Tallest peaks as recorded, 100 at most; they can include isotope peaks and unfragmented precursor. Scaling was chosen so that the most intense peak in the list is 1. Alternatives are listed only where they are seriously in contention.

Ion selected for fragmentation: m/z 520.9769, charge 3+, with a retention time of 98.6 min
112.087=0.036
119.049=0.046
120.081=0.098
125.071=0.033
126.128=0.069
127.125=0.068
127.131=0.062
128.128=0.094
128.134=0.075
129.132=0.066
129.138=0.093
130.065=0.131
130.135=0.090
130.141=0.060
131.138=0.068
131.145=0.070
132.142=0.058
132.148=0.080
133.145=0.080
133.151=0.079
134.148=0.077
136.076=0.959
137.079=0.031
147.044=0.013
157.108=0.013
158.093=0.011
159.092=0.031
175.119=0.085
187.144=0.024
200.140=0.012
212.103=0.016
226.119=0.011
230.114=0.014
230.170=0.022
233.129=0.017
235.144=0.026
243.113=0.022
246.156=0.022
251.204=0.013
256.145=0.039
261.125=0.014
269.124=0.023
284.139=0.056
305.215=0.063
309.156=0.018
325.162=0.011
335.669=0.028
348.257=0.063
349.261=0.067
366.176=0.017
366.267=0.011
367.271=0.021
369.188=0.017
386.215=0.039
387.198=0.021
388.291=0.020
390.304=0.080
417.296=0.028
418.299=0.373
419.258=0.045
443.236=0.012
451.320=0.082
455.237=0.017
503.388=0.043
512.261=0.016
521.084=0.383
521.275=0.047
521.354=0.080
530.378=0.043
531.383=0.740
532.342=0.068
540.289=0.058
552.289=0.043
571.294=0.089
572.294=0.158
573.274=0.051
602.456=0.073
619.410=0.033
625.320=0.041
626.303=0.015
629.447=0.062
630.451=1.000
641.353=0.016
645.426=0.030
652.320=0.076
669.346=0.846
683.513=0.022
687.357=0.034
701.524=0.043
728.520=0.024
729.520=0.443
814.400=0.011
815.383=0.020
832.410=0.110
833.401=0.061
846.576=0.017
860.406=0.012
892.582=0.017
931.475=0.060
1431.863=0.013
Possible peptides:
#1 (tmtpro)-LLVVYPWT(-h2o)QR (85%)
Calculated mass: 1559.9149 Da
Precursor mass error: -3.8 ppm
Intensity explained: 75%
Cleavages seen: 8 of 9
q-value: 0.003
Observed mass: 1559.909 Da
Stretches of unproven order: T8-Q9
Interpreted peaks: y1 at 175.119; y3 at 386.215; y4 at 572.294; y5 at 669.346; y6 at 832.410; y7 at 931.475; b1 at 418.299; b2 at 531.383; b3 at 630.451; b4 at 729.520; b5 at 892.582; y1-18 at 157.108; y1-17 at 158.093; y3-17 at 369.188; y5-17 at 652.320; y6-18 at 814.400; y6-17 at 815.383; a1 at 390.304; a2 at 503.388; a3 at 602.456; a4 at 701.524; internal-T(-h2o)Q at 212.103; internal-YP-28 at 233.129; internal-PW-28 at 256.145; internal-YP at 261.125; internal-PW at 284.139; R-17 immonium at 112.087; Y immonium at 136.076; W immonium at 159.092; cleaved tag at 305.215; tag reporter at 126.128; tag reporter at 127.125; tag reporter at 127.131; tag reporter at 128.128; tag reporter at 128.134; tag reporter at 129.132; tag reporter at 129.138; tag reporter at 130.135; tag reporter at 130.141; tag reporter at 131.138; tag reporter at 131.145; tag reporter at 132.142; tag reporter at 132.148; tag reporter at 133.145; tag reporter at 133.151; tag reporter at 134.148; Y immonium isotope at 137.079

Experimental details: Organism of origin: Rattus norvegicus. The sample: material: hippocampus; time: young adult (8 weeks old at start); tmt mix: ethanol gavage and water gavage rats; fraction: 3. Proteins were subjected to digestion with trypsin. Instrument used: Q Exactive HF.